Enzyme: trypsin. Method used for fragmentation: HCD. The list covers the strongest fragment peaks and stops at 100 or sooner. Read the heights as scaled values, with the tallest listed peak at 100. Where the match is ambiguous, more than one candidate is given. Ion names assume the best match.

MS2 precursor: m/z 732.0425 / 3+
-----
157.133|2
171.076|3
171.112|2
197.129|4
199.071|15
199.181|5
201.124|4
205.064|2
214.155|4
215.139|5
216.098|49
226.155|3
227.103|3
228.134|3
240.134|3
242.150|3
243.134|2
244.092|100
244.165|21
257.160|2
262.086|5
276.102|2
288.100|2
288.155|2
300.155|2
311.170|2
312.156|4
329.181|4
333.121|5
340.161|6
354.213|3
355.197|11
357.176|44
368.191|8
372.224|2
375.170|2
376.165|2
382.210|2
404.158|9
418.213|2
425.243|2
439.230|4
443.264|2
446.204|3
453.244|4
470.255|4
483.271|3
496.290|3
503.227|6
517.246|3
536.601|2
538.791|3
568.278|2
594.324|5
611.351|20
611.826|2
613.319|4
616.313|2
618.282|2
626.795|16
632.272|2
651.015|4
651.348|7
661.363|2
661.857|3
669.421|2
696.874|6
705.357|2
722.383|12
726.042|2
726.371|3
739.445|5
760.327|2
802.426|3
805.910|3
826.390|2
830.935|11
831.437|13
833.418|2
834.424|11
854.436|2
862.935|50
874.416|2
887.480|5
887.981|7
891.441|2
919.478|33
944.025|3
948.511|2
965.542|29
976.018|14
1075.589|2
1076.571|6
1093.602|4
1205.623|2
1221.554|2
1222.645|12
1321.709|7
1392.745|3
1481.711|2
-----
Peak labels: 244.165: y2; 372.224: y3; 443.264: y4; 611.351: y6; 739.445: y7; 965.542: y9; 483.271: y9^2+; 1093.602: y10; 1222.645: y11; 611.826: y11^2+; 1321.709: y12; 661.363: y12^2+; 1392.745: y13; 696.874: y13^2+; 805.910: y15^2+; 834.424: y16^2+; 862.935: y17^2+; 919.478: y18^2+; 613.319: y18^3+; 976.018: y19^2+; 651.015: y19^3+; 244.092: b2; 357.176: b3; 226.155: y2-H2O; 354.213: y3-H2O; 355.197: y3-NH3; 594.324: y6-NH3; 948.511: y9-NH3; 1075.589: y10-H2O; 1076.571: y10-NH3; 538.791: y10-NH3^2+; 1205.623: y11-NH3; 802.426: y16-CH4SO^2+; 830.935: y17-CH4SO^2+; 887.480: y18-CH4SO^2+; 944.025: y19-CH4SO^2+; 216.098: a2; 329.181: a3; 726.042: prec-H2O^3+; 726.371: prec-NH3^3+; 171.112: int. LG; 205.064: int. GM(+15.99); 215.139: int. EI-CO; 227.103: int. PE; 228.134: int. LGG; 240.134: int. PAA; 242.150: int. AAV; 243.134: int. EI; 262.086: int. GGM(+15.99); 276.102: int. GM(+15.99)A; 300.155: int. AVE; 333.121: int. GGM(+15.99)A; 368.191: int. PAAQ; 375.170: int. LGGM(+15.99); 651.348: y19^3+ isotope; 831.437: y17-CH4SO^2+ isotope; 887.981: y18-CH4SO^2+ isotope
Plausible peptides:
1) (+57.02)-GEILGGM(+15.99)AAVEQPEKPAAQPK (60%)
2) GE(+57.02)ILGGM(+15.99)AAVEQPEKPAAQPK (15%)